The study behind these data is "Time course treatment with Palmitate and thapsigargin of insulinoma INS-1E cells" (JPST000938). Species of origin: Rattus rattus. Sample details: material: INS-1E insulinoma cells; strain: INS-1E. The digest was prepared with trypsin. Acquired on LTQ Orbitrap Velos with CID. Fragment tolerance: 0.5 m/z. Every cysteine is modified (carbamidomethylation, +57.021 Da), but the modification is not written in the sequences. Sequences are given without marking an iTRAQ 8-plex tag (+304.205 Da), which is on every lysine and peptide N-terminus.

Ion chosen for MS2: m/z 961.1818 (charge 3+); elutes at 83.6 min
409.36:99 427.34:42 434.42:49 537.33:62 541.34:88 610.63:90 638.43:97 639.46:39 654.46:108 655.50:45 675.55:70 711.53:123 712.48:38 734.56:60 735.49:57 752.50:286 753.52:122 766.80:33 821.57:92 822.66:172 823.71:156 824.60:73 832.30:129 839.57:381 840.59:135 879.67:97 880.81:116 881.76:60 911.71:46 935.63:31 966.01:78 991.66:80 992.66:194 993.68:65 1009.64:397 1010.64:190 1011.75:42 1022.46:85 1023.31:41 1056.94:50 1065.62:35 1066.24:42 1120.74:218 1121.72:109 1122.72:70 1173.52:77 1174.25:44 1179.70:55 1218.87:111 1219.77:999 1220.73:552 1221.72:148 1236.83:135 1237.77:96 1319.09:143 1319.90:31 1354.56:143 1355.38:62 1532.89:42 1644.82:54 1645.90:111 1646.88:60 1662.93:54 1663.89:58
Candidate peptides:
  ELGAFGLQVPSELGGLGLSNTQYAR, 0.99
Mods: only the fixed ones
Formula: C121[13C]7H205N34[15N]O40
Precursor mass error: -1.8 ppm
Measured neutral mass: 2880.524 Da
Order taken from the database: L2-F5, P10-E12, G17-L18
Labelled peaks:
409.36 99 y3
427.34 42 unassigned
434.42 49 b1
537.33 62 y4
541.34 88 unassigned
610.63 90 b9^2+ or y12-17^2+
638.43 97 y5
639.46 39 y5 13C
654.46 108 unassigned
655.50 45 unassigned
675.55 70 unassigned
711.53 123 unassigned
712.48 38 unassigned
734.56 60 y6-18
735.49 57 unassigned
752.50 286 y6
753.52 122 y6 13C
766.80 33 unassigned
821.57 92 y7-18
822.66 172 b5
823.71 156 unassigned
824.60 73 unassigned
832.30 129 y16^2+
839.57 381 y7
840.59 135 y7 13C
879.67 97 b6
880.81 116 b15^2+
881.76 60 unassigned
911.71 46 unassigned
935.63 31 y8-17
966.01 78 unassigned
991.66 80 y9-18
992.66 194 b7
993.68 65 b7 13C
1009.64 397 y9
1010.64 190 y9 13C
1011.75 42 unassigned
1022.46 85 b18^2+
1023.31 41 unassigned
1056.94 50 b19-18^2+
1065.62 35 b19^2+
1066.24 42 unassigned
1120.74 218 b8
1121.72 109 b8 13C
1122.72 70 unassigned
1173.52 77 unassigned
1174.25 44 unassigned
1179.70 55 y11
1218.87 111 unassigned
1219.77 999 b9
1220.73 552 b9 13C
1221.72 148 unassigned
1236.83 135 y12
1237.77 96 y12 13C
1319.09 143 b23^2+
1319.90 31 unassigned
1354.56 143 b24^2+
1355.38 62 unassigned
1532.89 42 b12
1644.82 54 unassigned
1645.90 111 y16-17 or b13
1646.88 60 unassigned
1662.93 54 y16
1663.89 58 y16 13C